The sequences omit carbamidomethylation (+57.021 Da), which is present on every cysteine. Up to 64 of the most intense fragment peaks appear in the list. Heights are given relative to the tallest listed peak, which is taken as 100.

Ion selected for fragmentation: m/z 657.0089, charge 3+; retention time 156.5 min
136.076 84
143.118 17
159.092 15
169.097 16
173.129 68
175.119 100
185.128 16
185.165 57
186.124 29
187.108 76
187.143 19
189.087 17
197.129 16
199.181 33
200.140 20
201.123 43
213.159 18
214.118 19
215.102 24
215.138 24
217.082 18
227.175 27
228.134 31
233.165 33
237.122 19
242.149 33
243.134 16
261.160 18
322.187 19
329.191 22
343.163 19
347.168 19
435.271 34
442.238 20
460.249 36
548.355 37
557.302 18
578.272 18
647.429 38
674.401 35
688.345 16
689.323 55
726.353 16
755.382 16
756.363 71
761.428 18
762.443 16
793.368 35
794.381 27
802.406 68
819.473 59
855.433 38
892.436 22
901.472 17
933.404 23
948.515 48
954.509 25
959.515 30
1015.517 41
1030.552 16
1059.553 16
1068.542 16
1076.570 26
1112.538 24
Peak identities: 175.119 [y1]; 347.168 [y3]; 460.249 [y4]; 689.323 [y6]; 802.406 [y7]; 901.472 [y8]; 1015.517 [y9]; 442.238 [b4]; 756.363 [b7]; 855.433 [b8]; 954.509 [b9]; 1068.542 [b10]; 755.382 [b14^2+]; 343.163 [internal-QDV]
Ranking:
1) LRGN[+0.9840]AQDVVNVINDIGDR (fairly high, 85%)
2) LRGNAQ[+0.9840]DVVNVINDIGDR (very low, 5%)
The peaks do not settle the modification site.
Explained intensity: 28%
Backbone bonds with an ion: 10 of 17
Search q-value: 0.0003
Measured neutral mass: 1968.005 Da
Stretches of unproven order: L1-N4, A5-D7, N13-D14, G16-D17

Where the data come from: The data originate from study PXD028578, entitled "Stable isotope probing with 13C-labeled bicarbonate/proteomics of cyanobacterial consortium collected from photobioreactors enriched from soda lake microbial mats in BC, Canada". Recorded for this sample: organism: cyanobacterial consortium (Candidatus Phormidium alkaliphilum with heterotrophic bacteria); material: cell pellet; treatment: 13C-bicarbonate (2% 13C); setting: stirred photobioreactor, 16:8 h light:dark. Digestion enzyme: trypsin. Fragmentation was carried out by HCD, with Q Exactive as the instrument.